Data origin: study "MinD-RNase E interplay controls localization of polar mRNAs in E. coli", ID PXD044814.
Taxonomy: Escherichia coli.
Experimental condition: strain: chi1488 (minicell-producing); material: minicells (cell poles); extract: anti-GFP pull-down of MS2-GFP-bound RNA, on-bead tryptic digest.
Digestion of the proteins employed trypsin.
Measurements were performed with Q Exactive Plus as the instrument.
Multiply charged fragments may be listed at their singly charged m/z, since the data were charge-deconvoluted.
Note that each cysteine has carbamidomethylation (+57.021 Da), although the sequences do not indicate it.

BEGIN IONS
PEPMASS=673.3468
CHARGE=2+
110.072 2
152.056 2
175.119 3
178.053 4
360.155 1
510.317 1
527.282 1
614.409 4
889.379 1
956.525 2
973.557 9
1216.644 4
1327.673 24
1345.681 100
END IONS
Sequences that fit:
  ENEPFDVALRR (good, 90%)
Modified residues: none
Molecular formula: C58H92N18O19
Mass error: +0.3 ppm
Bond coverage: 4 of 10
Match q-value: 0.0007
Species: Escherichia coli
Neutral mass: 1344.679 Da
Order not fixed by the main ion series: N2-E3, P4-D6, V7-R10
Interpreted peaks:
| m/z | ion |
|---|---|
| 175.12 | y1 |
| 614.41 | y5 |
| 956.53 | y8-NH3 |
| 973.56 | y8 |
| 1216.64 | y10 |
| 1345.68 | parent |